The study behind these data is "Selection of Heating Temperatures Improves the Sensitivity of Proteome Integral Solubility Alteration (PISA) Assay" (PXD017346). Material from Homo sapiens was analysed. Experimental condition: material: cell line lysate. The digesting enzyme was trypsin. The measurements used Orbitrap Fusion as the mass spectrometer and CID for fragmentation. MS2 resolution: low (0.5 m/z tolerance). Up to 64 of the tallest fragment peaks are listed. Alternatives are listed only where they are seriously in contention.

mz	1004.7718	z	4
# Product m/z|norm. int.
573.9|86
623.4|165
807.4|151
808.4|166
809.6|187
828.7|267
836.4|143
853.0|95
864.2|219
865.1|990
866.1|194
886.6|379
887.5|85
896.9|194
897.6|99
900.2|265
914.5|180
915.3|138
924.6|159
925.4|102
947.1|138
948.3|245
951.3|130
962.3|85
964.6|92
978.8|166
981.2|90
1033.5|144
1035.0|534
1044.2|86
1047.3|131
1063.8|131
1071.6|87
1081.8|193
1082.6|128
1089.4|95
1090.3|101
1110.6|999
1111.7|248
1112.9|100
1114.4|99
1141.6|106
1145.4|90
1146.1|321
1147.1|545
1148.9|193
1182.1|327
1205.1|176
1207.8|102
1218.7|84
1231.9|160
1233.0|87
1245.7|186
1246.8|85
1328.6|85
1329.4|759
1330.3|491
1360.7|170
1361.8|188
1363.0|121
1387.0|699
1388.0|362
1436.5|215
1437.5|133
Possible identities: {"[TMT6plex]-DVTFDPELVDPVVAAGAVVTSSGIVFFSNPAHPEFR": "90%"}
Modified residues: a TMT 6/10/11-plex tag on the N-terminus
Chemical formula: C182[13C]4H280N43[15N]O55
Bonds covered: 8 of 35
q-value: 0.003
From protein: Sialidase-1 (NEU1, Q99519)
Residues: 306-341
Neutral mass: 4015.058 Da
Peaks accounted for:
b5+	807.4
y14++	809.6
y7-NH3+	836.4
y26+++ or b6-H2O+	886.6
y17++	947.1
b7+	1033.5
y20++	1081.8
y21++	1110.6
b9+	1245.7
b9+ iso1	1246.8
b10+	1360.7